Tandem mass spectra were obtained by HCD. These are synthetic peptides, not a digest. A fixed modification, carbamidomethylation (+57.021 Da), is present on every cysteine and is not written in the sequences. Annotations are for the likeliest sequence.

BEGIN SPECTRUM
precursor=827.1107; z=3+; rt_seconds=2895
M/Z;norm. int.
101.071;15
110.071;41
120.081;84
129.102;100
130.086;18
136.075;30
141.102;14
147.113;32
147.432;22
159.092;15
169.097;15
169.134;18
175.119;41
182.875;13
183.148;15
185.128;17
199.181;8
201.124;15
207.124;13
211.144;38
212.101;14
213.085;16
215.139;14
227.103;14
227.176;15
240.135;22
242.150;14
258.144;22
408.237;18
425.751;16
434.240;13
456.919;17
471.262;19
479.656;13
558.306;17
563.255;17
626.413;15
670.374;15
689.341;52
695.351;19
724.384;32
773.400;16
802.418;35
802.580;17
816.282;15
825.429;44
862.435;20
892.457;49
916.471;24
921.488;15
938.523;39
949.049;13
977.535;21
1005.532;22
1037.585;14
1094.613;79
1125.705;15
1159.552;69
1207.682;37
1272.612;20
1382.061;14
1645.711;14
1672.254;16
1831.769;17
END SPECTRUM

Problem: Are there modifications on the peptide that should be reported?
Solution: No, nothing to report.

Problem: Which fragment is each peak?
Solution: 101.071 [imm Q], 110.071 [imm H], 120.081 [b2-17(2+)], 175.119 [y1], 199.181 [int. LI-28], 215.139 [int. LT], 227.176 [int. LI], 408.237 [y3-17], 558.306 [b5], 689.341 [b6], 724.384 [y6], 802.418 [b7], 825.429 [y7], 916.471 [b8], 921.488 [y8-17], 938.523 [y8], 1037.585 [y9], 1094.613 [y10], 1159.552 [b10], 1207.682 [y11], 1272.612 [b11]

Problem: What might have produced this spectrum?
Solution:
1. RVNSTMLNQDLIGVLTGNQHLR (prob. 99%)

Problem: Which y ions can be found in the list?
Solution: y1, y6, y7, y8, y9, y10 and y11.